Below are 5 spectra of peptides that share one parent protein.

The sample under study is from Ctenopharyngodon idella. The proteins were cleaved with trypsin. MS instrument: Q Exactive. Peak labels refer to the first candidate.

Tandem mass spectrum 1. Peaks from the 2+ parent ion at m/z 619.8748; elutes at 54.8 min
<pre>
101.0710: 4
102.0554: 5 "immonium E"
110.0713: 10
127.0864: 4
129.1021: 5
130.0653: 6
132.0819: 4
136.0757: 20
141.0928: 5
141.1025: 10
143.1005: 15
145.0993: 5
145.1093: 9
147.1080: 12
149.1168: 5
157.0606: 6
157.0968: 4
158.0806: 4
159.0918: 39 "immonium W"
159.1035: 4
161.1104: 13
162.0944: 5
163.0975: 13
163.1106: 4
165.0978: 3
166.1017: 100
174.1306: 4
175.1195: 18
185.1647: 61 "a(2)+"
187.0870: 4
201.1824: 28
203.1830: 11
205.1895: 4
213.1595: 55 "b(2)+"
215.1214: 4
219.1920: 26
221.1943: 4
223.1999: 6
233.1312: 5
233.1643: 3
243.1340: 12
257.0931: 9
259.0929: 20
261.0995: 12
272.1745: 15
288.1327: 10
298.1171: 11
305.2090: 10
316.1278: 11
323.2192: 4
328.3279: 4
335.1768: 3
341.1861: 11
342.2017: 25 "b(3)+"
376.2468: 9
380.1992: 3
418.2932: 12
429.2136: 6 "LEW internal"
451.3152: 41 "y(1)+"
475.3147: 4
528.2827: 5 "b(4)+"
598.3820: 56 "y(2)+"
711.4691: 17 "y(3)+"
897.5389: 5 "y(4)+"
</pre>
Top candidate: VLEWIFK[iTRAQ8plex]
Posterior probability: 95%

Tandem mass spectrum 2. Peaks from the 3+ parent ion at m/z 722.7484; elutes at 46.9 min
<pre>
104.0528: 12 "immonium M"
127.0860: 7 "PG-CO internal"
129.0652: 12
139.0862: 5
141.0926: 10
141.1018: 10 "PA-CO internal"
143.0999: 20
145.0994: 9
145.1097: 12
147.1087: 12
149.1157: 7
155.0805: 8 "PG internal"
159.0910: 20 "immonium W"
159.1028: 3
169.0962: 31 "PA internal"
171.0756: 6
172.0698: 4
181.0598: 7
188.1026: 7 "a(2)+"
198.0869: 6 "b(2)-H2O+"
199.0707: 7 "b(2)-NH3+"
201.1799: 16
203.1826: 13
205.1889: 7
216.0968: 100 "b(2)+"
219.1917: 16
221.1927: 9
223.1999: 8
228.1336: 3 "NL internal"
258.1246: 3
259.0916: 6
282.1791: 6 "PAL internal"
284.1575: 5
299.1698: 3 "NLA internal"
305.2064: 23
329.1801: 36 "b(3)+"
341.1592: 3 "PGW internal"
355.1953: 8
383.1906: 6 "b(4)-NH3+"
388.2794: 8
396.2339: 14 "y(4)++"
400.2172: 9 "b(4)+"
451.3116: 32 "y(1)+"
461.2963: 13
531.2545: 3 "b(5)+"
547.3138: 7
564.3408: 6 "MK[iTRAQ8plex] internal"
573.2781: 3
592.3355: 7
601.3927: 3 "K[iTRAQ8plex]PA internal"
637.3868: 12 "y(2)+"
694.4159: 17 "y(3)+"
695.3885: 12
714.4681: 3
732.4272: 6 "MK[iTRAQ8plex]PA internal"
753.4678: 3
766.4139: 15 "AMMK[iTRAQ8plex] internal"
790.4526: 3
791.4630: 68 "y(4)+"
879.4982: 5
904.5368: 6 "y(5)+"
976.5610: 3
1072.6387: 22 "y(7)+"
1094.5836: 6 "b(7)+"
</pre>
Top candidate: TNLAMMK[iTRAQ8plex]PALPGWK[iTRAQ8plex]
Posterior probability: 99%

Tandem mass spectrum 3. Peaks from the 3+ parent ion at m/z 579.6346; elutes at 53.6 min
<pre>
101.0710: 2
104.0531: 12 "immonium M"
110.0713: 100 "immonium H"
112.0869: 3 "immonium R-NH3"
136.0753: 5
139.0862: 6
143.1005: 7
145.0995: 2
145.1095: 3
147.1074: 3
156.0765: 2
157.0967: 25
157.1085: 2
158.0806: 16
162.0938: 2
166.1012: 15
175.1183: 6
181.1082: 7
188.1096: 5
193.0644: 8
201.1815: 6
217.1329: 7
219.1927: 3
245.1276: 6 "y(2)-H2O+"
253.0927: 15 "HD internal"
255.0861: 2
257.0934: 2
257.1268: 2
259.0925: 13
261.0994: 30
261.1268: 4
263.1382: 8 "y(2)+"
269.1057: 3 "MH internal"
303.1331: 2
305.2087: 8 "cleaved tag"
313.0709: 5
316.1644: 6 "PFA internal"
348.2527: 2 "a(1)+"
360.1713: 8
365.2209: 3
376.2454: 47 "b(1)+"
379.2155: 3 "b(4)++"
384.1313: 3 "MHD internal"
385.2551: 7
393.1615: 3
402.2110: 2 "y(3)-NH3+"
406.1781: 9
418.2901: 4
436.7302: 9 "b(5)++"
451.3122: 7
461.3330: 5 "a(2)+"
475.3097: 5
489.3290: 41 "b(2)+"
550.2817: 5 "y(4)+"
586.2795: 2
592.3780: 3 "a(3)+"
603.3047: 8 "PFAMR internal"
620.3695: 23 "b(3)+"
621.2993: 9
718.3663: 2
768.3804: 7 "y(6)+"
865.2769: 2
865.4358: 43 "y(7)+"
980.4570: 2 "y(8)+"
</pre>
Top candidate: [iTRAQ8plex]-AIMHDPFAMRPF
Posterior probability: 99%

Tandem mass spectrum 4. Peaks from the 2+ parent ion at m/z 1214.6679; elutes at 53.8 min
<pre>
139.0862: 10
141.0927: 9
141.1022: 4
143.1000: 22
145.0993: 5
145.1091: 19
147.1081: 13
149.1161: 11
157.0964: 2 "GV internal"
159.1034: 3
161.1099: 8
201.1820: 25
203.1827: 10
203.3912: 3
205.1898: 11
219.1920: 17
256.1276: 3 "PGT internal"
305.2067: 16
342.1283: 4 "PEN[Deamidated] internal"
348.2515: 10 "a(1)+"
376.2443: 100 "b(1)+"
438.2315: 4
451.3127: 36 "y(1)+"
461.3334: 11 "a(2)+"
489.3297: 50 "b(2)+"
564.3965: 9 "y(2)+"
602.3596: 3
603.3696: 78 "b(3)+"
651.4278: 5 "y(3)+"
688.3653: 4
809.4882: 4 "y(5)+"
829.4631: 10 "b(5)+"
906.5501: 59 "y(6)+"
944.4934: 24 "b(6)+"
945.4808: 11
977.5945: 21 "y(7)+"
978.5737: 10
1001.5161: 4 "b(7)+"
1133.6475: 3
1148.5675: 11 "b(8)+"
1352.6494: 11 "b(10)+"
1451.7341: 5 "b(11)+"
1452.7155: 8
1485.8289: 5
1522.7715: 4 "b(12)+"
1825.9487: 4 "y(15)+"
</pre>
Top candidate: [iTRAQ8plex]-AINPEN[Deamidated]GFFGVAPGTSLK[iTRAQ8plex]
Posterior probability: 99%

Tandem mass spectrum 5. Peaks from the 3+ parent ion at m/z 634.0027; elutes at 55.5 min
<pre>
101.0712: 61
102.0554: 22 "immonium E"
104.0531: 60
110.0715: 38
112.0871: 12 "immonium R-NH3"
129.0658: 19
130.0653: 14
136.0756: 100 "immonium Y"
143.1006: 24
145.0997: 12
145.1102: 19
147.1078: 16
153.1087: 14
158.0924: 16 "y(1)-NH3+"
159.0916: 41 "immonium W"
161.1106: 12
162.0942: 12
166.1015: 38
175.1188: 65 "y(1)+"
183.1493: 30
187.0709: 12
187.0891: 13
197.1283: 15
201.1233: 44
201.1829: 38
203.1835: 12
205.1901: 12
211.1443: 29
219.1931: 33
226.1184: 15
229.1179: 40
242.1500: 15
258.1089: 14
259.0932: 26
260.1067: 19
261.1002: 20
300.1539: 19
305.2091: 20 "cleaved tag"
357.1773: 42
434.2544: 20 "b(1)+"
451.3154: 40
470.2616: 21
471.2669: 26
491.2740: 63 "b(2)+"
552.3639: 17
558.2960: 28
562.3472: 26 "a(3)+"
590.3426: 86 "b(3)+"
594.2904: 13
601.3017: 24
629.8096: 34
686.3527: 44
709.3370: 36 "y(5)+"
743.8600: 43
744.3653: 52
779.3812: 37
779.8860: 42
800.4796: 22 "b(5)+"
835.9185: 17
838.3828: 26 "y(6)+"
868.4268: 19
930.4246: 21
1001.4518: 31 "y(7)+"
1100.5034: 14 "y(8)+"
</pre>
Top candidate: [iTRAQ8plex]-EGVPLVYESFNWR
Posterior probability: 99%

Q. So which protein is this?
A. phosphoenolpyruvate carboxykinase (GTP) (A0A499PP01).

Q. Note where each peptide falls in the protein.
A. TNLAMMKPALPGWK (300-313), AINPENGFFGVAPGTSLK (334-351), EGVPLVYESFNWR (447-459), AIMHDPFAMRPF (482-493), VLEWIFK (546-552).

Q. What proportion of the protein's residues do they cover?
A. 64 of 635 residues, which is 10%.